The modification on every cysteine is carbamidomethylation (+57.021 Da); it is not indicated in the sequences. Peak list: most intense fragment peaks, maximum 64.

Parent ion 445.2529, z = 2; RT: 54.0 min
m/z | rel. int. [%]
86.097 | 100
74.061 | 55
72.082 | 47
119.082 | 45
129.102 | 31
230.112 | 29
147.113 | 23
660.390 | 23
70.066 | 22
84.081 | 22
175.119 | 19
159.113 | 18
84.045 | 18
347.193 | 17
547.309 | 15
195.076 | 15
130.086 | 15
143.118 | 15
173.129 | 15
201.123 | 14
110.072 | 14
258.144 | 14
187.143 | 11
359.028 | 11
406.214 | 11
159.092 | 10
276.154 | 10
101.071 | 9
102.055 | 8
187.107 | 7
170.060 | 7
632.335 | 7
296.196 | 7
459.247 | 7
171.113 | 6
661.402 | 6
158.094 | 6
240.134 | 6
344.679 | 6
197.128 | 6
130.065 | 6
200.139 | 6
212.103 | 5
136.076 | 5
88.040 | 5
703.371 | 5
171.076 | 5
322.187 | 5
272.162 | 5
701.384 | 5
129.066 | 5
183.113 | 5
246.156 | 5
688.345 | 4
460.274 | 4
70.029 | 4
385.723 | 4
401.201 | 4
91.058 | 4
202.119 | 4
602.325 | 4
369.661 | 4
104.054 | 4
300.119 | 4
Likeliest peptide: TQLSLAEK (0.99)
PTMs: none; Formula: C38H68N10O14; Monoisotopic mass: 888.4916 Da; Share of listed intensity explained: 50%; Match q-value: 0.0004; Observed mass: 888.491 Da
What each peak is: 147.113 is y1 | 276.154 is y2 | 347.193 is y3 | 460.274 is y4 | 547.309 is y5 | 660.390 is y6 | 230.112 is b2 | 129.102 is y1-18 | 130.086 is y1-17 | 258.144 is y2-18 | 322.187 is y6-17(2+) | 385.723 is y7-18(2+) | 212.103 is b2-18 | 74.061 is a1 | 202.119 is a2 | 272.162 is internal-SLA | 401.201 is internal-SLAE | 84.045 is imm(E-18) | 84.081 is imm(K-17) | 86.097 is imm(L/I) | 101.071 is imm(Q) | 102.055 is imm(E)

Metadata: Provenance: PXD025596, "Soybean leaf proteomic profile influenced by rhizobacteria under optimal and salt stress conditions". Sample species: Glycine max. Soybean seeds were inoculated with the rhizobacteria Rhizobium sp. SL42, Hydrogenophaga sp. SL48, or both, with or without Bradyrhizobium japonicum, and grown under optimal or 150 mM NaCl conditions. Leaf proteomes were compared between inoculated and control plants to study growth promotion and salt stress responses. Sample conditions: material: leaf; setting: growth chamber, vermiculite; time: 28 days after planting. Protease: trypsin. Which instrument? Q Exactive HF.